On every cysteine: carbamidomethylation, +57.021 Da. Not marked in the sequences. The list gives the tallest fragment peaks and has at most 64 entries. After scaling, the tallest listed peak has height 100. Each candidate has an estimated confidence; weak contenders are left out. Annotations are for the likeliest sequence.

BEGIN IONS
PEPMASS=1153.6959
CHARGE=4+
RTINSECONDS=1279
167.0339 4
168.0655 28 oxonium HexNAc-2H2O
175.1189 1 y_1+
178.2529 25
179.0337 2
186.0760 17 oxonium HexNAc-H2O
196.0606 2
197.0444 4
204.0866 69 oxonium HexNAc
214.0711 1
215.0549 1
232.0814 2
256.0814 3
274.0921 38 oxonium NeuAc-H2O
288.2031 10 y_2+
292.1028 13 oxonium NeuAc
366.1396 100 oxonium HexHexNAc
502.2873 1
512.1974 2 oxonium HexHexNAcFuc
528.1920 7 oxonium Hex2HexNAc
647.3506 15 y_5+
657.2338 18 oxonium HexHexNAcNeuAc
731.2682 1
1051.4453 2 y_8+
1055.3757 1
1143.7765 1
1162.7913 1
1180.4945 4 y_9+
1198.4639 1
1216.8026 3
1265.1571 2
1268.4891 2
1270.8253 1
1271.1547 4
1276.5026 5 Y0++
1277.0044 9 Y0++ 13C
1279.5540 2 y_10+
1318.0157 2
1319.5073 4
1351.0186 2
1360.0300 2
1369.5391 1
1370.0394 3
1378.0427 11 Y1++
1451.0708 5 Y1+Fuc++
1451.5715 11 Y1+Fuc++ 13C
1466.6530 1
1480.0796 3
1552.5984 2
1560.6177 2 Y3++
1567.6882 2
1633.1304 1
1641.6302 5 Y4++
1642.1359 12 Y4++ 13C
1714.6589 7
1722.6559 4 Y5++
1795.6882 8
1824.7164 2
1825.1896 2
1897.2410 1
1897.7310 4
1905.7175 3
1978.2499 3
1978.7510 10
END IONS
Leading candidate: N[Glycan:HexNAc4Hex5Fuc1NeuAc1]TCNHDEDTWVECEDPFDLR
Confidence: 90%
Modifications: an N-glycan of composition HexNAc4Hex5Fuc1NeuAc1 on N1 | Molecular formula: C184H279N35O98S2 | Matched intensity: 76% | Protein match: CD5 antigen-like (CD5L, O43866) | Location: 226-245 | Organism: Homo sapiens

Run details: The sample was prepared from Homo sapiens. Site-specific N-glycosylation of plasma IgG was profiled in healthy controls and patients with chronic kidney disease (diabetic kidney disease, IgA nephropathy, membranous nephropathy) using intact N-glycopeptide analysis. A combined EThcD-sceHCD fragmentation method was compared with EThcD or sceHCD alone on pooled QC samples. enzyme=trypsin. The mass spectrometer used was Orbitrap Fusion Lumos, with HCD as the fragmentation method.